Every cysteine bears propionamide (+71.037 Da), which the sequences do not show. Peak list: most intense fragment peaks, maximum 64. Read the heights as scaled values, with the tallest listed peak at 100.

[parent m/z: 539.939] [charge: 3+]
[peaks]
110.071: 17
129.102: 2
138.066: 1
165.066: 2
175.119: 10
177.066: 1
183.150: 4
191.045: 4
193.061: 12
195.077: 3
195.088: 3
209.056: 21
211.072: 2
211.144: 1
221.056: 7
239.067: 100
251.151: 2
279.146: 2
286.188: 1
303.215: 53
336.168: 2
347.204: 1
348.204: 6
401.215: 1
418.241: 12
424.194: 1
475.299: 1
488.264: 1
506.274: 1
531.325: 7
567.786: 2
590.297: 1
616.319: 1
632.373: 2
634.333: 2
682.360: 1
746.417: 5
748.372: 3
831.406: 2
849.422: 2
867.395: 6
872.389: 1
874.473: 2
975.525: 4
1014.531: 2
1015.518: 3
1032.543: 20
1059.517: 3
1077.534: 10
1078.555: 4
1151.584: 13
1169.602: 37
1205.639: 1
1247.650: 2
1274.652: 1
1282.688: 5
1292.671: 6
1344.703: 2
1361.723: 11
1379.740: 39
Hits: {"HCLSAANVIFGQTGK via the M+1 peak": 0.55, "GHKQYEELLAEATK via the M+1 peak": 0.15}
More than one peptide fits the precursor and some of the fragments.
Measured neutral mass: 1616.795 Da (M+1 peak)
Fragment annotation for the first candidate: 110.071 -> immonium H, 129.102 -> y1-H2O, 849.422 -> b8-H2O, 867.395 -> b8

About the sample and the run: Material from Homo sapiens was analysed. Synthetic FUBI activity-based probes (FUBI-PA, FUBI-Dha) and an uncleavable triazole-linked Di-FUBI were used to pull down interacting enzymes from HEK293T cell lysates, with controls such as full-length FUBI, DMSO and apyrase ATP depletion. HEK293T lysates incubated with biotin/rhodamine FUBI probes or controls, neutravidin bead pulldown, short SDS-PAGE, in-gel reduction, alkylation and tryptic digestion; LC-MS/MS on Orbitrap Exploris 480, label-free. Conditions of this sample: strain: HEK293T; material: cell lysate pulldown; extract: neutravidin affinity pulldown. Digestion protease: trypsin. Instrument | Orbitrap Exploris 480. Fragment peaks have been charge-reduced to 1+ wherever their charge could be determined.